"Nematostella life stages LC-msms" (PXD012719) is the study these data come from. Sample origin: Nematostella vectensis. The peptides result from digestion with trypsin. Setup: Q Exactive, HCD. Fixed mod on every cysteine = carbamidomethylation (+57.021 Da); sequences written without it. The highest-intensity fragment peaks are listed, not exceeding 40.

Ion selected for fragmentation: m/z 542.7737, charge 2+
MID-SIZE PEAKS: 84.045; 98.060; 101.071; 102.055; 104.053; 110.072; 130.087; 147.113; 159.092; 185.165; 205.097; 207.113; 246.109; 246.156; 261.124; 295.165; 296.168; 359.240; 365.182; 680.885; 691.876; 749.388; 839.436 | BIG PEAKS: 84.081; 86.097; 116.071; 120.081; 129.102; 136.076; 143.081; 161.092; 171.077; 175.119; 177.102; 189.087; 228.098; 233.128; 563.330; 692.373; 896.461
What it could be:
#1 STGFEGFLAR - 99%
Modifications: none; Elemental formula: C49H73N13O15; Matched intensity: 59%; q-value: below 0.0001; Taxon: Nematostella vectensis; Stretches of unproven order: S1-T2, G6-F7
Labelled peaks: 86.097 (imm L/I), 120.081 (imm F), 563.330 (y5), 161.092 (a2), 896.461 (y8), 692.373 (y6), 175.119 (y1), 189.087 (b2), 228.098 (b3-H2O), 177.102 (int. GF-CO), 171.077 (b2-H2O), 84.045 (imm E-H2O), 205.097 (int. GF), 246.156 (y2), 102.055 (imm E), 359.240 (y3), 839.436 (y7), 246.109 (b3)